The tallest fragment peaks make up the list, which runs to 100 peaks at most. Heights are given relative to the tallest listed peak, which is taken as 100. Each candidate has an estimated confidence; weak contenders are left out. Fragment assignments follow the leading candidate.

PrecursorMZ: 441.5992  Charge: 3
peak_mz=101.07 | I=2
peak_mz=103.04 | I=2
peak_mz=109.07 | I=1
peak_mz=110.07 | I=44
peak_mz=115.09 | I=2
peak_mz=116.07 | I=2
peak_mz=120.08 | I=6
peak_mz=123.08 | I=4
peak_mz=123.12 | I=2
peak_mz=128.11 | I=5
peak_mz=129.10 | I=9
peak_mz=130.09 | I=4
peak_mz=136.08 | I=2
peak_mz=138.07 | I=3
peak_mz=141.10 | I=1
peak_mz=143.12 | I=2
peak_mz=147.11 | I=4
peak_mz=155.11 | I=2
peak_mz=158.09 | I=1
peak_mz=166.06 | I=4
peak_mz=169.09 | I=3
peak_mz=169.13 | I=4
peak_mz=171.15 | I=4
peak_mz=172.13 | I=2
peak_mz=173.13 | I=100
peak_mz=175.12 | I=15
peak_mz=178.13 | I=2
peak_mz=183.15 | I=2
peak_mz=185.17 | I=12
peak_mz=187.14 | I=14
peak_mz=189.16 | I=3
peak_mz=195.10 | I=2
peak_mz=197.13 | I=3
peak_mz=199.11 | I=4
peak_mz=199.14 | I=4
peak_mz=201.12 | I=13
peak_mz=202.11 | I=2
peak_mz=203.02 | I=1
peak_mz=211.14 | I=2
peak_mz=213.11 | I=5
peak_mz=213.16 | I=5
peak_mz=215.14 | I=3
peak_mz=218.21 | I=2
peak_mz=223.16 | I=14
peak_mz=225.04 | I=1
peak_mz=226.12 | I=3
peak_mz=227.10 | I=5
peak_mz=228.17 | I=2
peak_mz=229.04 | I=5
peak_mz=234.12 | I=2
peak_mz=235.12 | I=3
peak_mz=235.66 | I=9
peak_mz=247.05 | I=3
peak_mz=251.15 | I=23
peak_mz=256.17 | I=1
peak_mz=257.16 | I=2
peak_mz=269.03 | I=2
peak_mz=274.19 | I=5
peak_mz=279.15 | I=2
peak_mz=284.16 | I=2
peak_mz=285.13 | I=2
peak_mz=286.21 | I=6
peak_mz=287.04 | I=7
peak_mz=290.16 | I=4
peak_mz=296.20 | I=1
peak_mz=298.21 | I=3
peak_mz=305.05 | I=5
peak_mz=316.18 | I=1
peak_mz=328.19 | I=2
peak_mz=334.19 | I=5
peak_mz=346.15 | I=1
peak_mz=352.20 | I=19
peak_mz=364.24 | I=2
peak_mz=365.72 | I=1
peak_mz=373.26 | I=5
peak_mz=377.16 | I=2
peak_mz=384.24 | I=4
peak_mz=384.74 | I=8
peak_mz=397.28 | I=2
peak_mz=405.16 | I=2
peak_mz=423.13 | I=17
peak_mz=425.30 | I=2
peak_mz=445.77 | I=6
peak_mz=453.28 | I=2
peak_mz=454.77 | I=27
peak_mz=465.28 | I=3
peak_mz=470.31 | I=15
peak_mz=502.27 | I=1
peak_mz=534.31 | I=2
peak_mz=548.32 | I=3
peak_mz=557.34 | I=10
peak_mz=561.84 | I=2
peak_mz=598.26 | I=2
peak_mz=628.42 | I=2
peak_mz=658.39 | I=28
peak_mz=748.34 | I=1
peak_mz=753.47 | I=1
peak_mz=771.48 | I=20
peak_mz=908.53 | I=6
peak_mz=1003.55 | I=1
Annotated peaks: 175.12: y1 | 274.19: y2 | 373.26: y3 | 470.31: y4 | 235.66: y4++ | 557.34: y5 | 658.39: y6 | 771.48: y7 | 908.53: y8 | 454.77: y8++ | 561.84: y10++ | 201.12: b2 | 158.09: y1-NH3 | 257.16: y2-NH3 | 453.28: y4-NH3 | 753.47: y7-H2O | 445.77: y8-H2O++ | 284.16: b3-H2O | 534.31: b5-H2O | 173.13: a2 | 169.13: int(PV-CO) | 171.15: int(VV-CO) | 187.14: int(LT-CO) | 197.13: int(PV) | 199.14: int(VV) | 215.14: int(LT) | 223.16: int(IH-CO) | 251.15: int(IH) | 296.20: int(PVV) | 334.19: int(TIH-H2O) | 352.20: int(TIH) | 364.24: int(IHL) | 465.28: int(LTIH) | 110.07: imm. H
Suggested sequence: SLTIHLTSPVVR 99%
PTMs: none | Molecular formula: C59H103N17O17 | Theoretical neutral mass: 1321.7718 Da | Precursor error: +3.0 ppm | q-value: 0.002 | Protein: Interleukin enhancer-binding factor 3 (ILF3, Q12906) | Protein positions: 166-177 | Protein's organism: Homo sapiens | Measured neutral mass: 1321.776 Da

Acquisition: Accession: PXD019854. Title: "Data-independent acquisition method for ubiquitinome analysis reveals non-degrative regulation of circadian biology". The sample derives from Homo sapiens. Sample conditions: strain: U2OS; material: cells; treatment: MG132 (proteasome inhibitor); dose: 10 µM; time: 4 h; medium: DMEM with 10% fetal bovine serum; extract: diGly (K-ε-GG) antibody enrichment; fraction: pool P1. Proteins were digested with trypsin. Fragmentation was carried out by HCD, with Q Exactive as the instrument.